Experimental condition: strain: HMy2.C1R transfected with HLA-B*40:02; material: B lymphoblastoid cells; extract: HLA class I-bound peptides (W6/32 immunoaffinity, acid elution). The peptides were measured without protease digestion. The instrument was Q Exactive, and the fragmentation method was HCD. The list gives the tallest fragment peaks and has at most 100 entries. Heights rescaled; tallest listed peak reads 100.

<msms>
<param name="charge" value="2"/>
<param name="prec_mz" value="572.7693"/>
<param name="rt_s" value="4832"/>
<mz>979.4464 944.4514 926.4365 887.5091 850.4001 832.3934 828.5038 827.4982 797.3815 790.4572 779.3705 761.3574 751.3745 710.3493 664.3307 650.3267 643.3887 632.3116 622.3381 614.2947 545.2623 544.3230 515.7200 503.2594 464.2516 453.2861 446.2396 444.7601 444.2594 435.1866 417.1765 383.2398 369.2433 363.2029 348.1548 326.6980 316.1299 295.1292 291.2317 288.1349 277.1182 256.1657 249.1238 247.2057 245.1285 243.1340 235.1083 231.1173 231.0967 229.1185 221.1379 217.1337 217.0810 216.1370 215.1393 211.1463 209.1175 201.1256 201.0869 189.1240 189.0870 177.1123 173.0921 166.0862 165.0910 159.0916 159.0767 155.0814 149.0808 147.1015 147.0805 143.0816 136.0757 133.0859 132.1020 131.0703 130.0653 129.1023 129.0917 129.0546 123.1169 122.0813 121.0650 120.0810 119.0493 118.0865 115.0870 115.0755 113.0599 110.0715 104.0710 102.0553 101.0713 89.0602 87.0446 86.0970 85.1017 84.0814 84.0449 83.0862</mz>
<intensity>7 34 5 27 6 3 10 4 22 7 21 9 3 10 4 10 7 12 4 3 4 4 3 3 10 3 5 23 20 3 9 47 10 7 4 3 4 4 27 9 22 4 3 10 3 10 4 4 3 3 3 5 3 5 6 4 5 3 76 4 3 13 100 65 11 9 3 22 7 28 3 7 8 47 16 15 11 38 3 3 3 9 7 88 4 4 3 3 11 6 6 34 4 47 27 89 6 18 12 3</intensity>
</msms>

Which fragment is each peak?
166.0862 → y1 +F
295.1292 → y2 +E
710.3493 → y5 +KTW
797.3815 → y6 +S
944.4514 → y7 +F
201.0869 → b2 +AE
348.1548 → b3 +F
435.1866 → b4 +S
664.3307 → b6 +KT
850.4001 → b7 +W
979.4464 → b8 +E
277.1182 → y2-H2O
779.3705 → y6-H2O
926.4365 → y7-H2O
417.1765 → b4-H2O
832.3934 → b7-H2O
173.0921 → a2
363.2029 → internal FSK
464.2516 → internal FSKT
503.2594 → internal SKTW
84.0449 → imm E-H2O
84.0814 → imm K-NH3
102.0553 → imm E
120.0810 → imm F
159.0916 → imm W

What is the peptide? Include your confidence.
1) AEFSKTWEF (99%)

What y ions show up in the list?
y1, y2, y5, y6 and y7.

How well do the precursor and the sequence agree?
The calculated value is m/z 572.7691, and the resulting error is +0.3 ppm.

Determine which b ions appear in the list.
b2, b3, b4, b6, b7 and b8.

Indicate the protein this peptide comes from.
Protein phosphatase 1L (PPM1L, Q5SGD2), residues 80 to 88.